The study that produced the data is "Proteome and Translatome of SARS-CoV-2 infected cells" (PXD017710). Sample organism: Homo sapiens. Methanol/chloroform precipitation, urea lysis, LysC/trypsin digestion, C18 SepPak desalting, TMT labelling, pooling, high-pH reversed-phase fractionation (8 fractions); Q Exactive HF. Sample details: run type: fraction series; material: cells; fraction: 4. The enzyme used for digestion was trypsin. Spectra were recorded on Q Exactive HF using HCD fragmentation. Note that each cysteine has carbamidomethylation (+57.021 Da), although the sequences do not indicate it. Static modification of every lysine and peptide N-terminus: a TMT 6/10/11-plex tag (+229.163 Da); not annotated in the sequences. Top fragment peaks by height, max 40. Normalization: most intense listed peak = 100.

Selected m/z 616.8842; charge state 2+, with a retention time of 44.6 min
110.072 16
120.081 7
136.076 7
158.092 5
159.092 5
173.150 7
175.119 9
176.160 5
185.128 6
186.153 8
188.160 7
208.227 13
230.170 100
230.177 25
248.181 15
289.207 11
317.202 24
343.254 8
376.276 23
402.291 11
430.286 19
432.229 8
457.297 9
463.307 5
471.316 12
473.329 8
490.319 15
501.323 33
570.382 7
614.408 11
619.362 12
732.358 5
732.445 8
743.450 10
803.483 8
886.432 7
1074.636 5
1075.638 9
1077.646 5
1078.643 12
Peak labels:
mz,ion
376.276,y1+
490.319,y2+
619.362,y3+
732.445,y4+
803.483,y5+
317.202,b1+
430.286,b2+
501.323,b3+
614.408,b4+
743.450,b5+
289.207,a1+
402.291,a2+
473.329,a3+
230.170,whole tag
Suggested sequence: SIAIENK, 99%
PTMs: only the fixed ones
Formula: C49[13C]8H99N11[15N]2O16
Calculated monoisotopic mass: 1231.7542 Da
Matched intensity: 56%
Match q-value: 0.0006
Protein's organism: Homo sapiens
Observed mass: 1231.754 Da
Order taken from the database: none